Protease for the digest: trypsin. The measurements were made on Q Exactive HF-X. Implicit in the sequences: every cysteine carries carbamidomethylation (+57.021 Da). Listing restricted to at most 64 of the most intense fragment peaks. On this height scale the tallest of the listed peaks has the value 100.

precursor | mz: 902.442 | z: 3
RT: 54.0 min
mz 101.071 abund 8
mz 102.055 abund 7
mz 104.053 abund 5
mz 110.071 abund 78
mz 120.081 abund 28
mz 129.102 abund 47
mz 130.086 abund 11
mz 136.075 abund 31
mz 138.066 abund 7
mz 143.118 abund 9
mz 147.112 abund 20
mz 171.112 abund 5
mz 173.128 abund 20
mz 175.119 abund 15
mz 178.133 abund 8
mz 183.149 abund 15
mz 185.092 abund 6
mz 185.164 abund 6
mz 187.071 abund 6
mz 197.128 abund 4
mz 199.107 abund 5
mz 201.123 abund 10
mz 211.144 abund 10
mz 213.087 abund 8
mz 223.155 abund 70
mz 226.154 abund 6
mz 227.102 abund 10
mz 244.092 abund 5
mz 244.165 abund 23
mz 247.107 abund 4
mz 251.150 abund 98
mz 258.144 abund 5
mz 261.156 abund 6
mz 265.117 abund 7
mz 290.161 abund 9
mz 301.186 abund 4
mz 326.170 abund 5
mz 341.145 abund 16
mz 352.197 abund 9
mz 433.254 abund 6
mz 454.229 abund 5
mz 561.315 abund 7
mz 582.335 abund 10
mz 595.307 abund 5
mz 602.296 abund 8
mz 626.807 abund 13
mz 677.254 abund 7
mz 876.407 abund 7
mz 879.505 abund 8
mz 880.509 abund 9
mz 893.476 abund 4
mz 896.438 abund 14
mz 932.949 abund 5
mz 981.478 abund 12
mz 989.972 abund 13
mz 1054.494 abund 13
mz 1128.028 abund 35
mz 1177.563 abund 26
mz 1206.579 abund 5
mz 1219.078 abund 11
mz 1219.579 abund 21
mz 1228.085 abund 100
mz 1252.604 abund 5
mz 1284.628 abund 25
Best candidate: HLTVFENLANQADRDQYELLCR (firm, 99%)
Modified residues: only the fixed ones; Chemical formula: C116H181N35O38S; Matched intensity: 68%; Bonds covered: 12 of 21; Residues whose order the peaks leave open: A9-D13, R14-D15, Q16-E18, L19-C21
Assignments:
1228.085	y20 2+
251.150	b2
110.071	immonium H
223.155	a2
1128.028	y18 2+
136.075	immonium Y
120.081	immonium F
1177.563	y19 2+
1284.628	y21 2+
1219.579	y20-NH3 2+
173.128	int. TV-CO
175.119	y1
896.438	prec-H2O 3+
626.807	y9 2+
1054.494	y17 2+
989.972	y16 2+
981.478	y7
1219.078	y20-H2O 2+
201.123	int. TV
352.197	b3
101.071	immonium Q
102.055	immonium E
876.407	y14 2+
561.315	y4
433.254	b4-H2O
187.071	int. AD
1252.604	y9
244.092	int. EN
932.949	y15 2+